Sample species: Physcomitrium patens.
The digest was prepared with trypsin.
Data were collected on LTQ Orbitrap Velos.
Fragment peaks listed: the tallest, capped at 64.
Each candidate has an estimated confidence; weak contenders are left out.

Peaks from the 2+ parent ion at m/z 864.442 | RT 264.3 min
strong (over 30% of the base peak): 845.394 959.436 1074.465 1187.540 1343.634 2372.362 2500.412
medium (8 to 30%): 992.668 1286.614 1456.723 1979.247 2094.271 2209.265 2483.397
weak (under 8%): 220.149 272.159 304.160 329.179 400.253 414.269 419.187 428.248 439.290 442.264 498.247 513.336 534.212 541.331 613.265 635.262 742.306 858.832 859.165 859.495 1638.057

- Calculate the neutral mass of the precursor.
  1726.869 Da, i.e. (m/z − 1.00728) × 2.

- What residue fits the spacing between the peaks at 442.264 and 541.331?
  The distance between the peaks is 99.067, which fits the residue mass of valine (V), 99.068.

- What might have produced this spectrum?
  TGIIGVLDNPLTDDER 99%

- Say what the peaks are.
  272.159: b3
304.160: y2
414.269: a5
419.187: y3
442.264: b5
513.336: a6
534.212: y4
541.331: b6
635.262: y5
845.394: y7
959.436: y8
1074.465: y9
1187.540: y10
1286.614: y11
1343.634: y12
1456.723: y13

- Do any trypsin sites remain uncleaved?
  Missed cleavages: none.

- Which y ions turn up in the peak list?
  y2, y3, y4, y5, y7, y8, y9, y10, y11, y12 and y13.

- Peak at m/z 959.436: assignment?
  The annotation at m/z 959.436 is y8, which stands for the last 8 residues (NPLTDDER), charge 1+.

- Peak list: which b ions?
  b3, b5 and b6.